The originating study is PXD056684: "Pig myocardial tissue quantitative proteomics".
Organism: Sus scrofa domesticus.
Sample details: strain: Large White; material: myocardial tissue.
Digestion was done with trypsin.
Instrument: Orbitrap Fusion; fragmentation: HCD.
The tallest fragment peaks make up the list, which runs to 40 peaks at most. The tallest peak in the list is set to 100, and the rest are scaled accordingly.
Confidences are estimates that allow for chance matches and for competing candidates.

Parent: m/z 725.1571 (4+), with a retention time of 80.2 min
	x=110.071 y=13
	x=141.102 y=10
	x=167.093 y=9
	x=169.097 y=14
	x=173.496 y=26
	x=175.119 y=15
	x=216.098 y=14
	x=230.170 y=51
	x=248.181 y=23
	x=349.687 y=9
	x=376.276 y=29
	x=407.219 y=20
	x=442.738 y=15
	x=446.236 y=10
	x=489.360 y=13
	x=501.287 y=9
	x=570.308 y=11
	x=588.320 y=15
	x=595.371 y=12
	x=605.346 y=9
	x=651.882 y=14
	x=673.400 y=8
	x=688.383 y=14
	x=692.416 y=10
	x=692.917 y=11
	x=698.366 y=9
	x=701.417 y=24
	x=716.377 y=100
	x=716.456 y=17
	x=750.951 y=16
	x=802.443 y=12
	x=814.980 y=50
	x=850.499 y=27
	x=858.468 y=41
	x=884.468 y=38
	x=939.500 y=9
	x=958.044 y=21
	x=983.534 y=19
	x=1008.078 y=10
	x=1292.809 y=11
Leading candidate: (tmt)-SPSSQPAVSQAGAVVSK(tmt)PTTLPSSR
Estimated confidence: 99%
Not ruled out: none
Mods: a TMT 6/10/11-plex tag on the N-terminus and a TMT 6/10/11-plex tag on K17; Elemental formula: C119[13C]8H215N33[15N]2O41; Mass error: -1.1 ppm; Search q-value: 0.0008; Cleavage: one end was not made by the enzyme; Order taken from the database: S1-S3, P6-A7, S9-Q10, G12-A13, S16-K17, P18-L21, P22-S24
Marked peaks:
	x=110.071 y=13 = ?
	x=141.102 y=10 = int PA-CO
	x=167.093 y=9 = ?
	x=169.097 y=14 = int PA
	x=173.496 y=26 = ?
	x=175.119 y=15 = y1
	x=216.098 y=14 = int SQ
	x=230.170 y=51 = tag ion
	x=248.181 y=23 = ?
	x=349.687 y=9 = ?
	x=376.276 y=29 = ?
	x=407.219 y=20 = ?
	x=442.738 y=15 = ?
	x=446.236 y=10 = y4
	x=489.360 y=13 = ?
	x=501.287 y=9 = b3
	x=570.308 y=11 = b4-H2O
	x=588.320 y=15 = b4
	x=595.371 y=12 = ?
	x=605.346 y=9 = ?
	x=651.882 y=14 = y10²⁺
	x=673.400 y=8 = ?
	x=688.383 y=14 = a5
	x=692.416 y=10 = y11-H2O²⁺
	x=692.917 y=11 = y11-H2O²⁺ M+1
	x=698.366 y=9 = b5-H2O
	x=701.417 y=24 = y11²⁺
	x=716.377 y=100 = b5
	x=716.456 y=17 = ?
	x=750.951 y=16 = y12²⁺
	x=802.443 y=12 = ?
	x=814.980 y=50 = y14²⁺
	x=850.499 y=27 = y15²⁺
	x=858.468 y=41 = y8
	x=884.468 y=38 = b7
	x=939.500 y=9 = ?
	x=958.044 y=21 = y17²⁺
	x=983.534 y=19 = b8
	x=1008.078 y=10 = ?
	x=1292.809 y=11 = ?